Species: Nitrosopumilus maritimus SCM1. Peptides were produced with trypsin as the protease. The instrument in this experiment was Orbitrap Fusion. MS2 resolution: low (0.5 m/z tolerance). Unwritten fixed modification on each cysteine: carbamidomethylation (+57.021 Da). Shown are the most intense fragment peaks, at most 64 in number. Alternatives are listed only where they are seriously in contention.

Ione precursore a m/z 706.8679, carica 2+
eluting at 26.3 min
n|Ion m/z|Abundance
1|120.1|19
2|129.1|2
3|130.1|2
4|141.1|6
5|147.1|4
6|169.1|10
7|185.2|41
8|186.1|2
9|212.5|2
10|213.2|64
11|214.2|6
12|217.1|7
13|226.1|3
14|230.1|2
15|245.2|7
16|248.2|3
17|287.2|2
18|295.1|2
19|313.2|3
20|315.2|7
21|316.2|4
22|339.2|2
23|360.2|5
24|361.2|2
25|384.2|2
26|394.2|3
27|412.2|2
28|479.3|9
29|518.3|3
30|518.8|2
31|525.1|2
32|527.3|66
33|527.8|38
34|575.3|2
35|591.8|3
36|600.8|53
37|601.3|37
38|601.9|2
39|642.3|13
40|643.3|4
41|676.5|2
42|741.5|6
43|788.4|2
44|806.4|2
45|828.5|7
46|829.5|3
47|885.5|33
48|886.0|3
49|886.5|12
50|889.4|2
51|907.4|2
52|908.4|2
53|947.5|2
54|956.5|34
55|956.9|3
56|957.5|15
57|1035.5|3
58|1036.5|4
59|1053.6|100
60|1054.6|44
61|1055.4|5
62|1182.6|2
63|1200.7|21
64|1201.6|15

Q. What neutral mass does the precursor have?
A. Subtract 1.00728 from the m/z and multiply the result by 2: 1411.721 Da.

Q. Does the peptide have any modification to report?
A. Modifications to report: none.

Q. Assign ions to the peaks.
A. 147.1 -> y1 +K; 248.2 -> y2 +T; 479.3 -> y4 +CA; 642.3 -> y5 +Y; 741.5 -> y6 +V; 828.5 -> y7 +S; 885.5 -> y8 +G; 956.5 -> y9 +A; 1053.6 -> y10 +P; 527.3 -> y10(2+); 1200.7 -> y11 +F; 600.8 -> y11(2+); 213.2 -> b2 +IV; 360.2 -> b3 +F; 129.1 -> y1-H2O; 1035.5 -> y10-H2O; 1036.5 -> y10-NH3; 1182.6 -> y11-H2O; 185.2 -> a2; 120.1 -> immonium F; 643.3 -> y5 iso1; 829.5 -> y7 iso1; 1054.6 -> y10 iso1; 1201.6 -> y11 iso1

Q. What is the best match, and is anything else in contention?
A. IVFPAGSVYCATK (99%)

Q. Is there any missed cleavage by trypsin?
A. No site was missed.